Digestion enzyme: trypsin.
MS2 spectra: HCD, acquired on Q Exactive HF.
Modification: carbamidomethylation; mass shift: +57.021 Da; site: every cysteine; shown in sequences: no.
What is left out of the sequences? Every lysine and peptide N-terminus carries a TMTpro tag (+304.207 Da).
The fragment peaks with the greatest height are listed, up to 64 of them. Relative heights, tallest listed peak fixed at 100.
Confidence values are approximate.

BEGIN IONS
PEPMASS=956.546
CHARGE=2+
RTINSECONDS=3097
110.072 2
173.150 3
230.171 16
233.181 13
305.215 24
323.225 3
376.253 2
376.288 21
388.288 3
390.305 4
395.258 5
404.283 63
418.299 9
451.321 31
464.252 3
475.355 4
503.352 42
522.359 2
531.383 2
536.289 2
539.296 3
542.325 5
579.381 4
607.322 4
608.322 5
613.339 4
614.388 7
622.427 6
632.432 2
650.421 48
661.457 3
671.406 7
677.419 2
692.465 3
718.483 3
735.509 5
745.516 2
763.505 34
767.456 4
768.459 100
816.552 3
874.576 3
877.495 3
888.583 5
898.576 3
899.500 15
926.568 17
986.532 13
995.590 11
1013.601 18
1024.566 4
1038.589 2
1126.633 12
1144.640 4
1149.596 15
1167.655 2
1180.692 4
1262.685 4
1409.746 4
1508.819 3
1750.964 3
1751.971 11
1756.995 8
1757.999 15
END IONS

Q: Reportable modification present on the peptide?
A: No reportable modification.

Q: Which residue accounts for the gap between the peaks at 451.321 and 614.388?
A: Delta = 163.067; match: tyrosine (Y) (residue mass 163.063).

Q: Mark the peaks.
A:
768.459 y4+
404.283 b1+
650.421 b3+
503.352 b2+
763.505 b4+
451.321 y1+
305.215 whole tag
376.288 a1+
1013.601 b6+
926.568 b5+
1149.596 y7+
899.500 y5+
986.532 y6+
1126.633 b7-H2O+
995.590 b6-H2O+
614.388 y2+
671.406 y3+
622.427 a3+
735.509 a4+
1262.685 y8+
1144.640 b7+
475.355 a2+
1409.746 y9+
898.576 a5+
1508.819 y10+

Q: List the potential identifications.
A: VVFIYSMPGYK
Confidence in the match: confident

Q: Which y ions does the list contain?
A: y1, y2, y3, y4, y5, y6, y7, y8, y9 and y10.